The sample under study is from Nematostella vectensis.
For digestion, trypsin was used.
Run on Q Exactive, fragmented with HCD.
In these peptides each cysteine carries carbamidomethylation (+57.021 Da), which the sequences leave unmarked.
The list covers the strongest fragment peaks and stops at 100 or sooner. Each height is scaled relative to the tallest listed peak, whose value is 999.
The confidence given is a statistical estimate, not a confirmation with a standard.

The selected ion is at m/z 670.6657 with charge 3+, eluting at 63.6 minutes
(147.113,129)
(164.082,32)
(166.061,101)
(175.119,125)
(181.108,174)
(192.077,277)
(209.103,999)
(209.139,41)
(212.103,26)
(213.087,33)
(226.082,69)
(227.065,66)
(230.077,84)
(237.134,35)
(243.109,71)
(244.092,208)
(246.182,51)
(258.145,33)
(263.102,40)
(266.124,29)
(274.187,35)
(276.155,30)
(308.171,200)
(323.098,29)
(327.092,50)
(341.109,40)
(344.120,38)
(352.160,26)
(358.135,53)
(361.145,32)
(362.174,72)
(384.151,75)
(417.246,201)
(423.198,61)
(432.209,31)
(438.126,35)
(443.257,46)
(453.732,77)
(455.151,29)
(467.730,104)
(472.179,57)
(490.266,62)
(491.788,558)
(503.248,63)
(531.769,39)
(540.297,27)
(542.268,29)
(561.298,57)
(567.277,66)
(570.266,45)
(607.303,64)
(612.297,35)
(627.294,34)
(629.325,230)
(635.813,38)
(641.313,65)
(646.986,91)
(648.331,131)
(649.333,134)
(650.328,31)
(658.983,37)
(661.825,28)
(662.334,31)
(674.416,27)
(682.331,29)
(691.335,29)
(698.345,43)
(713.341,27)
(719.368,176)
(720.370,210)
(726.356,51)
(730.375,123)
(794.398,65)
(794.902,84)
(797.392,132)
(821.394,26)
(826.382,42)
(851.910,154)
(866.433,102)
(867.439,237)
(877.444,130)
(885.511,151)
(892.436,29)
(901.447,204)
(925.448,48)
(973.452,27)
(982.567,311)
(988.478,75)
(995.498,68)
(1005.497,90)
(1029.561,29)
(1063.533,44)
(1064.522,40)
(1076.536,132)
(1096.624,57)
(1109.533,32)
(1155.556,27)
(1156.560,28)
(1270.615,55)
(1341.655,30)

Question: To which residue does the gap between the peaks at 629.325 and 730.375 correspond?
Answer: The distance between the peaks is 101.050, which fits the residue mass of threonine (T), 101.048.

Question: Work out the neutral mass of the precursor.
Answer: Mass (neutral) 2008.975 Da, computed as (m/z − 1.00728) × 3.

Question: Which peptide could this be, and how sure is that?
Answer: AHVDFVAGHAQFTPDGNVK, probability 99%

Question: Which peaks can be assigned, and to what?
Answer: 209.103 (b2) | 629.325 (y6) | 901.447 (y17 2+) | 417.246 (y4) | 308.171 (b3) | 181.108 (a2) | 851.910 (y16 2+) | 797.392 (b8) | 1076.536 (y10) | 877.444 (y8) | 147.113 (y1) | 730.375 (y7) | 467.730 (b9 2+) | 646.986 (y18 3+) | 1005.497 (b10) | 794.902 (y15 2+ isotope) | 384.151 (internal-PDGN) | 988.478 (y9-NH3) | 362.174 (internal-VDF) | 567.277 (b11 2+) | 794.398 (y15 2+) | 607.303 (y11 2+) | 503.248 (b10 2+) | 423.198 (b4) | 1270.615 (y12) | 246.182 (y2) | 570.266 (b5) | 209.139 (internal-HV-CO) | 263.102 (internal-DF) | 635.813 (y12 2+) | 612.297 (y6-NH3) | 237.134 (internal-HV) | 627.294 (y12-NH3 2+) | 213.087 (internal-PD) | 1341.655 (y13) | 691.335 (b13 2+) | 266.124 (internal-AGH) | 892.436 (y17-H2O 2+) | 682.331 (b13-H2O 2+) | 713.341 (y7-NH3) | 352.160 (internal-HVD) | 212.103 (b4 2+)
Looks chimeric with: DNNQFASASLDR (2+, m/z 669.31): 175.119 (y1) | 230.077 (b2) | 344.120 (b3) | 472.179 (b4) | 561.298 (y5) | 648.331 (y6) | 719.368 (y7) | 866.433 (y8)